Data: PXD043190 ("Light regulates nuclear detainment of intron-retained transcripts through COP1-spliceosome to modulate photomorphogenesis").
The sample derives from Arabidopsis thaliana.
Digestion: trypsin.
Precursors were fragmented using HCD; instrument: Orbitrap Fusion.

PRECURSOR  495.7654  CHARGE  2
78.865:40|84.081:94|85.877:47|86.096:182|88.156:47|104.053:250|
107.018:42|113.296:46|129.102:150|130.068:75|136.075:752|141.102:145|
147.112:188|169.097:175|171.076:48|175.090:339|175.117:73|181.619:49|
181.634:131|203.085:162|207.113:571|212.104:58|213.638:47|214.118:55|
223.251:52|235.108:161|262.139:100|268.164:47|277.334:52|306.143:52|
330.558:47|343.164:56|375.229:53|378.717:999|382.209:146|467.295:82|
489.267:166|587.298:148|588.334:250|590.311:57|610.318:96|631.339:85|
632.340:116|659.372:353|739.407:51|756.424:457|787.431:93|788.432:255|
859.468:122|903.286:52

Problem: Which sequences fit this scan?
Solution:
* YAPAVNIDK: 99%

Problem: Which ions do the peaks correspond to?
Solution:
* 378.72 = y7++
* 136.08 = immonium Y
* 207.11 = a2+
* 756.42 = y7+
* 659.37 = y6+
* 588.33 = y5+
* 147.11 = y1+
* 86.10 = immonium L/I
* 169.10 = internal AP
* 489.27 = y4+
* 235.11 = b2+
* 129.10 = y1-H2O+
* 382.21 = internal PAVN
* 141.10 = internal AP-CO
* 262.14 = y2+
* 610.32 = internal PAVNID
* 84.08 = immonium K-NH3
* 343.16 = internal NID
* 214.12 = internal VN
* 375.23 = y3+
* 739.41 = y7-NH3+
* 268.16 = internal PAV